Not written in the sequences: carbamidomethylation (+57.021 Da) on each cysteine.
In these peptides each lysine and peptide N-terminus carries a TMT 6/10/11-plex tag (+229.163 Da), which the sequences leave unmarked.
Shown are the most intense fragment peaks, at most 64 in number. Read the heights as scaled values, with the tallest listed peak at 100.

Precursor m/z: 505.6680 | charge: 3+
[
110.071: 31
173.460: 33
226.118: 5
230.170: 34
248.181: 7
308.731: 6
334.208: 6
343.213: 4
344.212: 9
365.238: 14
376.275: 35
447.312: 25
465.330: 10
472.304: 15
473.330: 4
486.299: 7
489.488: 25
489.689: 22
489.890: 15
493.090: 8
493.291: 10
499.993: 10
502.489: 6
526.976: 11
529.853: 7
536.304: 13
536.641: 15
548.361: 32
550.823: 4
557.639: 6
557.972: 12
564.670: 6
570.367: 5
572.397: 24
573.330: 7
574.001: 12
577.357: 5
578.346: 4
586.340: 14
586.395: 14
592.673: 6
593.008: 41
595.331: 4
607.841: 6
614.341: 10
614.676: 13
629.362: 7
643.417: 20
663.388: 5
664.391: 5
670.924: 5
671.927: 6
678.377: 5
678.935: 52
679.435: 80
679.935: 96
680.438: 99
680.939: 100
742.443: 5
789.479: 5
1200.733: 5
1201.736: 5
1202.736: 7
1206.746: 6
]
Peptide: NLEKPVK (0.90)
Mods: only the fixed ones; Molecular formula: C61[13C]12H126N13[15N]3O17; Calculated mass: 1513.9800 Da; Bond coverage: 5 of 6; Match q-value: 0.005; Protein match: Maestro heat-like repeat-containing protein family member 2B (MROH2B, Q7Z745); Location: 409-415; Species: Homo sapiens; Neutral mass: 1513.982 Da; Residues the ladder does not order: P5-V6
Labelled peaks: 230.170 (intact tag) | 344.212 (b1) | 376.275 (y1) | 465.330 (y4^2) | 472.304 (b4^2) | 499.993 (precursor-NH3^3) | 529.853 (y5^2) | 570.367 (b6^2) | 572.397 (y3) | 586.340 (b3) | 586.395 (y6^2)

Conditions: The biological material was derived from Homo sapiens. Recorded for this sample: material: sperm from semen; clinical group: normal. Proteolysis: trypsin. Fragmentation by HCD; spectra measured on Orbitrap Fusion.